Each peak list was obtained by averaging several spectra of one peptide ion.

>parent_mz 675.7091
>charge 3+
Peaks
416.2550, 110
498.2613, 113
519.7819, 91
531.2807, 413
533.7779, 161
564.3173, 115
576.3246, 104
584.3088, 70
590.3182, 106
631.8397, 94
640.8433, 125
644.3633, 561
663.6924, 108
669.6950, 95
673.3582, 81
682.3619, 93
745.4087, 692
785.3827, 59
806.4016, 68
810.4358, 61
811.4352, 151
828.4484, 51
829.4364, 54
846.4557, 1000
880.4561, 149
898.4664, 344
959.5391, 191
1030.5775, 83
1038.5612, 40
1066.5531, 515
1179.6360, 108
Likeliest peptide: IFSVHGGLSPAITTLDQIR
Conf.: high, 99%
Order not fixed by the main ion series: I1-H5, G6-L8, Q17-R19
Fragment matches:
- 416.2550: y3
- 498.2613: b10++
- 531.2807: y4
- 533.7779: b11++
- 564.3173: y10++
- 584.3088: b5
- 590.3182: b12++
- 631.8397: b13-H2O++
- 640.8433: b13++
- 644.3633: y5
- 669.6950: parent-H2O+++
- 682.3619: b14-H2O++
- 745.4087: y6
- 811.4352: b8
- 828.4484: y7-H2O
- 829.4364: y7-NH3
- 846.4557: y7
- 880.4561: b9-H2O
- 898.4664: b9
- 959.5391: y8
- 1030.5775: y9
- 1038.5612: a11
- 1066.5531: b11
- 1179.6360: b12

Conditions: The sample comes from Zea mays. Fragmentation used: CID.